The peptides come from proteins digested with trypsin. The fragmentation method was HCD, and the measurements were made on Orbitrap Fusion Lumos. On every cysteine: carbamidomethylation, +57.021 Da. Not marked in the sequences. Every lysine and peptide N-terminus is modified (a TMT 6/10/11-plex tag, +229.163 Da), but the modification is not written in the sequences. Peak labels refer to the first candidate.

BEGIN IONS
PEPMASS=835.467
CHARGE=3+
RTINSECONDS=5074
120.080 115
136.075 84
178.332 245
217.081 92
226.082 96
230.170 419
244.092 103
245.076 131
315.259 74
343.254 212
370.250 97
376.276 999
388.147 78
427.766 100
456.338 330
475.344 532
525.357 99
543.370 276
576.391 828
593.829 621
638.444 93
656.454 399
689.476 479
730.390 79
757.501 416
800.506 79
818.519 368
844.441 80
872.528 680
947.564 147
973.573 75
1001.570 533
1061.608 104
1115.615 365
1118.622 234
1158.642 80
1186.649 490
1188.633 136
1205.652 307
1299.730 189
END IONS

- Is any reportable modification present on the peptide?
  No, none to report.

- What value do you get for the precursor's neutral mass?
  The value is 2503.379 Da, the product of (m/z − 1.00728) and 3.

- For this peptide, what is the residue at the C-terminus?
  K = lysine.

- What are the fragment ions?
  376.276 = y1 +K, 475.344 = y2 +V, 576.391 = y3 +T, 689.476 = y4 +L, 818.519 = y5 +E, 947.564 = y6 +E, 1061.608 = y7 +N, 1118.622 = y8 +G, 1205.652 = y9 +S, 343.254 = b1 +L, 456.338 = b2 +I, 543.370 = b3 +S, 656.454 = b4 +L, 757.501 = b5 +T, 872.528 = b6 +D, 1001.570 = b7 +E, 1115.615 = b8 +N, 1186.649 = b9 +A, 1299.730 = b10 +L, 800.506 = y5-H2O, 1188.633 = y9-NH3, 525.357 = b3-H2O, 638.444 = b4-H2O, 315.259 = a1, 973.573 = a7, 217.081 = internal TD, 226.082 = internal EN-H2O, 244.092 = internal EN, 245.076 = internal DE, 388.147 = internal SGNE, 230.170 = tag ion

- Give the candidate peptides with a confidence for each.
  - LISLTDENALSGNEELTVK (prob. 99%)

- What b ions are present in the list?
  b1, b2, b3, b4, b5, b6, b7, b8, b9 and b10.

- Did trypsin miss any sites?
  None present.

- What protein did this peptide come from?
  Endoplasmin (HSP90B1, P14625), residues 117 to 135.

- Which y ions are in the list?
  y1, y2, y3, y4, y5, y6, y7, y8 and y9.